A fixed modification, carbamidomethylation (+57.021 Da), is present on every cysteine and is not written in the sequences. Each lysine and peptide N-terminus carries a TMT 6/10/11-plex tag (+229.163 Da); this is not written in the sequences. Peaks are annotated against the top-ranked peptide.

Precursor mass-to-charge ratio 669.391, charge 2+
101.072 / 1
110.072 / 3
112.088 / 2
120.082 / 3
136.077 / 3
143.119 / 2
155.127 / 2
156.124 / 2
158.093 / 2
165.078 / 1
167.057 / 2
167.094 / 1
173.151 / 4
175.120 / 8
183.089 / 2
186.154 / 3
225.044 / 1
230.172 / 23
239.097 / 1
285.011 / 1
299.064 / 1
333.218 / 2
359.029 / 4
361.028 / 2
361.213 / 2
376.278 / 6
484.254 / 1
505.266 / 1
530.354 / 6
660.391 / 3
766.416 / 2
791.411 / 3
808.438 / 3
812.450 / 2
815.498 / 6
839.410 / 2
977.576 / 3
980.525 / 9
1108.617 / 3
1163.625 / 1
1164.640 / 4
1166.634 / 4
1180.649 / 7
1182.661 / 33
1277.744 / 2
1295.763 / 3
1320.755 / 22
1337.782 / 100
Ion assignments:
112.088 imm. R-NH3
120.082 imm. F
230.172 whole tag
333.218 a1
361.213 b1
376.278 y1
505.266 b3
530.354 y3
660.391 p-H2O(2+)
791.411 b5-NH3
808.438 b5
977.576 y7
1337.782 p
Suggested sequence: MSGFRPGK
Assignment confidence: good
Mods: only the fixed ones
Elemental formula: C54[13C]8H102N14[15N]2O14S
Bonds covered: 4 of 7
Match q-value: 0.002
Source protein: Trigger factor (tig, Q0KBK5)
Organism: Cupriavidus necator
Order not shown by the fragments: S2-G3, F4-R5, P6-G7

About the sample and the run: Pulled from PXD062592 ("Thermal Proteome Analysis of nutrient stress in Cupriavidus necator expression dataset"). Sample species: Cupriavidus necator H16. Conditions of this sample: strain: H16; material: cells. The peptides result from digestion with trypsin. The experiment used Q Exactive as its mass spectrometer. Processing: isotope clusters collapsed and converted to charge 1; other peaks left as measured.